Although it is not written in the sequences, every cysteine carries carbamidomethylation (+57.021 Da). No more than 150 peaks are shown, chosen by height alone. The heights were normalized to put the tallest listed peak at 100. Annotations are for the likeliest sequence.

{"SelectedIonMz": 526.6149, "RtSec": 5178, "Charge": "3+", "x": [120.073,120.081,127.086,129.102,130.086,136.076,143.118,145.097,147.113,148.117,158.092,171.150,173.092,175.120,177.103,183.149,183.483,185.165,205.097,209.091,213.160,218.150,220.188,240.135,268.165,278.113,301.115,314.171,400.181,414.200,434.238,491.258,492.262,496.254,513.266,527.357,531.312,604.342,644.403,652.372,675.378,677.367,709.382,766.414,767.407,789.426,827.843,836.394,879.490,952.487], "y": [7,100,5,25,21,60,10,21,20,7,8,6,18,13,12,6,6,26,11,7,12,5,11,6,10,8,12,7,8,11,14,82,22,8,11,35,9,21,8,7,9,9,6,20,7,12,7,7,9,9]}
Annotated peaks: 175.120 [y1+ +R], 434.238 [y4+ +AST], 491.258 [y5+ +G], 604.342 [y6+ +L], 675.378 [y7+ +A], 952.487 [y9+ +YN], 213.160 [b2+ +VI], 513.266 [b5+ +NDA], 789.426 [b7+ +IY], 158.092 [y1-NH3+], 185.165 [a2+], 301.115 [int(NDA)], 414.200 [int(INDA)], 136.076 [imm. Y], 492.262 [y5+ isotope]
Candidate peptides: {"VINDAIYNALGASTR": "99%"}
Mass error: +1.2 ppm | Bonds covered: 9 of 14 | Order not fixed by the main ion series: V1-I2, N3-A5, A12-T14

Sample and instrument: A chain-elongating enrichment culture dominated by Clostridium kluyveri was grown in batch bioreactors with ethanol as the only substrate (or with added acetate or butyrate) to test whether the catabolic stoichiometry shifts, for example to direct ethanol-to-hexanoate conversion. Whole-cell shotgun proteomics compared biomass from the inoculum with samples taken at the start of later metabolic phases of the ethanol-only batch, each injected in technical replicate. Recorded for this sample: organism: Clostridium kluyveri-dominated enrichment culture; material: cell pellet; medium: mineral medium. Enzyme used for proteolysis: trypsin. Instrument = Q Exactive; fragmentation = HCD.